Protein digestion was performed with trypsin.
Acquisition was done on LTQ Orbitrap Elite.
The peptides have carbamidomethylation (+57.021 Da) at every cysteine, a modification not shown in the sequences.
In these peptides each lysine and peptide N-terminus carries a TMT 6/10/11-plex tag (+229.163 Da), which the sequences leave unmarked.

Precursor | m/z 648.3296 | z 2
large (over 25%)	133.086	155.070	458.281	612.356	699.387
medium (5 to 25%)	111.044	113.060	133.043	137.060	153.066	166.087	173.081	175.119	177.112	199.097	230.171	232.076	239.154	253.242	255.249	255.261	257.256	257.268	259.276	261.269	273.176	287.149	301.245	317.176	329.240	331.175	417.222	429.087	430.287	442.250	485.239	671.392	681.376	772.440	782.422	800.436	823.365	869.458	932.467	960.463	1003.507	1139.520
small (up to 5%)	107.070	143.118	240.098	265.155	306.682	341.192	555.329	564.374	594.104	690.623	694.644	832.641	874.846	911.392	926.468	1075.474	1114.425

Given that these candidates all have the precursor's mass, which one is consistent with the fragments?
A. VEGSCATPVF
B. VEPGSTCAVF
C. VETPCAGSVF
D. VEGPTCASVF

Best fit: B
b and y ions with a match: 4 for A, 9 for B, 4 for C and 5 for D.

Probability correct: 99%
Peak annotations: C(cam) immonium (133.043), y1 (166.087), cleaved tag (230.171), y2 (265.155), a1 (301.245), b1 (329.240), a2 (430.287), b2 (458.281), b3 (555.329), b4 (612.356), a5 (671.392), b5-H2O (681.376), b5 (699.387), a6 (772.440), b6-H2O (782.422), b6 (800.436), a7 (932.467), b7 (960.463)